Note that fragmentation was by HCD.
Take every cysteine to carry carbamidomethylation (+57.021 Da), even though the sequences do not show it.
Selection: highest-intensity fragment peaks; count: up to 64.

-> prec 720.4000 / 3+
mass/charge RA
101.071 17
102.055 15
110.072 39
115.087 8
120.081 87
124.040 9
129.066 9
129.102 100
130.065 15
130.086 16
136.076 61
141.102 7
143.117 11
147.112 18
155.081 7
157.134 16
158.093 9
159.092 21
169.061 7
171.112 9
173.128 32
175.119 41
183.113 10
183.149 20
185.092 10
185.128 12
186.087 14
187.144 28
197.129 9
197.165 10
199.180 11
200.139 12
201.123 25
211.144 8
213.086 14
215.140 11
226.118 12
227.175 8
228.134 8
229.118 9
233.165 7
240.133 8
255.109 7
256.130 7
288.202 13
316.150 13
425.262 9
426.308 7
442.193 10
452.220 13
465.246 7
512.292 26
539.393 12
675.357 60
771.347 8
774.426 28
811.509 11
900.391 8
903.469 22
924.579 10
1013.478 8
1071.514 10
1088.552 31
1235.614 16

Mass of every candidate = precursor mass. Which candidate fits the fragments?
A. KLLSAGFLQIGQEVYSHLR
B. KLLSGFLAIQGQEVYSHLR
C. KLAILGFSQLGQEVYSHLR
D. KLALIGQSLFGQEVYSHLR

Which one? D, KLALIGQSLFGQEVYSHLR.

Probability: 90%
What each peak is:
ion	m/z
y(1)	175.12
y(2)	288.20
y(3)	425.26
y(4)	512.29
y(5)	675.36
y(6)	774.43
y(7)	903.47
y(9)	1088.55
y(10)	1235.61
b(4)	426.31
b(5)	539.39
b(8)	811.51
b(9)	924.58
y(1)-NH3	158.09
y(9)-NH3	1071.51
internal IG-CO	143.12
internal LA-CO	157.13
internal IG	171.11
internal SL-CO	173.13
internal SL-H2O	183.11
internal LA	185.13
internal GQ	186.09
internal LI-CO	199.18
internal SL	201.12
internal LI	227.18
internal EV	229.12
imm Q	101.07
imm E	102.06
imm H	110.07
imm F	120.08
imm Y	136.08